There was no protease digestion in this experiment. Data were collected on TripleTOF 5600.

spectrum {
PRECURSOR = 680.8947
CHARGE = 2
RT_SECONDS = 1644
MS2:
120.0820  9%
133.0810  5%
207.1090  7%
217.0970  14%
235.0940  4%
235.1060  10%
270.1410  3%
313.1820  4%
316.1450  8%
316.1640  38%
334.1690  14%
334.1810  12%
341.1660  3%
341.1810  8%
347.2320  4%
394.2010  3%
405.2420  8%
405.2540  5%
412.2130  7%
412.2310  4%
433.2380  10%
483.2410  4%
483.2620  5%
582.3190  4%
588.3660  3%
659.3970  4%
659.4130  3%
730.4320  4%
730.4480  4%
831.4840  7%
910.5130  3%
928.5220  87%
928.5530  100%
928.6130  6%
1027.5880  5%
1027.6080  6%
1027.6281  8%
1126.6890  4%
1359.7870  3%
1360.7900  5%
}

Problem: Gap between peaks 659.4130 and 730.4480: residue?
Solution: The distance between the peaks is 71.0350, which fits the residue mass of alanine (A), 71.0371.

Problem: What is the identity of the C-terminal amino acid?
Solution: It is lysine (K).

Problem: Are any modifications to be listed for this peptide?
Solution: Modifications to report: none.

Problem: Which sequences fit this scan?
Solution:
- FSVVPTAAAAVSLK (0.99)

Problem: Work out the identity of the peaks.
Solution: immonium F 120.0820, a2 207.1090, b2-18 217.0970, b2 235.1060, b3-18 316.1640, b3 334.1810, internal PTAA 341.1810, y3 347.2320, a4 405.2540, b4 433.2380, y6 588.3660, y7 659.4130, y8 730.4480, y9 831.4840, y10 928.5530, y11 1027.6080, y12 1126.6890, prec 1360.7900

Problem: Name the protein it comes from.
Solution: Complement C4-A (C4A, P0C0L4), residues 899 to 912.